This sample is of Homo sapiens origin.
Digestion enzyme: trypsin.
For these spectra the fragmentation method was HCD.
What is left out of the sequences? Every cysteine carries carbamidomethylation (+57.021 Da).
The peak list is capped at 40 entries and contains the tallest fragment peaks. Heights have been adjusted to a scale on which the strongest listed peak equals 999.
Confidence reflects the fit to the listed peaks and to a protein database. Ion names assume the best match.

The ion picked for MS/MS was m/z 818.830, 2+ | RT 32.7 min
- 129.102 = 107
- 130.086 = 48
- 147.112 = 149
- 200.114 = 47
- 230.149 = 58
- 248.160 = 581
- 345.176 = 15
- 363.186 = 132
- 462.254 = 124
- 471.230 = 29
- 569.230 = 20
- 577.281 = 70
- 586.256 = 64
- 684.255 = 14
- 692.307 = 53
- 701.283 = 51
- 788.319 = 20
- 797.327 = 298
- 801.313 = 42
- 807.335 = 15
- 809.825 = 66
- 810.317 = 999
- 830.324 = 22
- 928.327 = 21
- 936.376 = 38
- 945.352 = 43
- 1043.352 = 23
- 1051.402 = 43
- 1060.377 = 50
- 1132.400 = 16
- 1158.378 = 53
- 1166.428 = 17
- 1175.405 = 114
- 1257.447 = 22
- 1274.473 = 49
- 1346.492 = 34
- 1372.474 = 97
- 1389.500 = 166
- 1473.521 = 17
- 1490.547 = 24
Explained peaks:
147.112 y1
248.160 y2
363.186 y3
462.254 y4
577.281 y5
692.307 y6
807.335 y7
936.376 y8
1051.402 y9
1166.428 y10
200.114 b1
471.230 b4
586.256 b5
701.283 b6
830.324 b7
945.352 b8
1060.377 b9
1175.405 b10
1274.473 b11
1389.500 b12
1490.547 b13
129.102 y1-H2O
130.086 y1-NH3
230.149 y2-H2O
345.176 y3-H2O
569.230 b5-NH3
684.255 b6-NH3
928.327 b8-NH3
1043.352 b9-NH3
1158.378 b10-NH3
1257.447 b11-NH3
1372.474 b12-NH3
1473.521 b13-NH3
809.825 precursor-H2O++
810.317 precursor-NH3++
Peptide: (carb)-RAAEDDEDDDVDTK
How sure: 99%
Share of listed intensity explained: 89%
Backbone bonds with an ion: 11 of 13
Species: Homo sapiens
Measured neutral mass: 1635.645 Da
Residues the ladder does not order: A2-E4